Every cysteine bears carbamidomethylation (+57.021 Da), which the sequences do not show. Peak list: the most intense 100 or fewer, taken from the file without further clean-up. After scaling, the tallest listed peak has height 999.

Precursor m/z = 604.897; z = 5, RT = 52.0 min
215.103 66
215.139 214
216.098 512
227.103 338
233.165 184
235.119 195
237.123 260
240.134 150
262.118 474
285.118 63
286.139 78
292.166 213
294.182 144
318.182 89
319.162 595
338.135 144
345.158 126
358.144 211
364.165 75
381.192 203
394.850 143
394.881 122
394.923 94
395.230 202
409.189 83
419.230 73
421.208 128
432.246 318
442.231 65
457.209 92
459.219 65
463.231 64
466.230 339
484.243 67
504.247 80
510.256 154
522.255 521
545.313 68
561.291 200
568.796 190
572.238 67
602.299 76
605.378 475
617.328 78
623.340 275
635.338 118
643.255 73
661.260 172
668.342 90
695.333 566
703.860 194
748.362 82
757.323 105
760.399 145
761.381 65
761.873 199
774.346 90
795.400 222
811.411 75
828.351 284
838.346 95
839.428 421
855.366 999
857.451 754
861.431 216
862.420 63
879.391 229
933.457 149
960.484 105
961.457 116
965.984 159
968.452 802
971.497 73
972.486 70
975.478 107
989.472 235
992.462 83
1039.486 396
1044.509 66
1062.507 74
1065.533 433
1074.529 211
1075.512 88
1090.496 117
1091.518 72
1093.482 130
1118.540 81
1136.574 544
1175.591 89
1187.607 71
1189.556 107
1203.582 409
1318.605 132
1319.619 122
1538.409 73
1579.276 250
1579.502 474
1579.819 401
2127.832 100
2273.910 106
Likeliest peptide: GFGFITYKEPEMVDAAQANRPHEIDGK, 90%
Modifications: none; Elemental formula: C134H202N36O42S; Share of listed intensity explained: 29%; Species: Schistosoma mansoni; Observed mass: 3019.449 Da
Fragment matches: 262.118 [b3], 286.139 [int(VDA)], 318.182 [int(GFI)], 319.162 [y3], 358.144 [int(PEM)], 381.192 [a4], 409.189 [b4], 419.230 [int(GFIT)], 421.208 [int(YKE)], 432.246 [y4], 457.209 [int(PEMV)], 484.243 [int(KEPE)], 522.255 [b9^2], 561.291 [y5], 568.796 [y10^2], 572.238 [int(PEMVD)], 668.342 [y12^2], 695.333 [y13-17^2], 703.860 [y13^2], 761.381 [y14^2], 795.400 [y7], 989.472 [y18^2], 1065.533 [y9], 1136.574 [y10]

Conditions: Source species: Schistosoma mansoni. Recorded for this sample: material: esophageal fragment; time: adult, 45 days after mouse infection. Enzymatic digestion was performed using trypsin.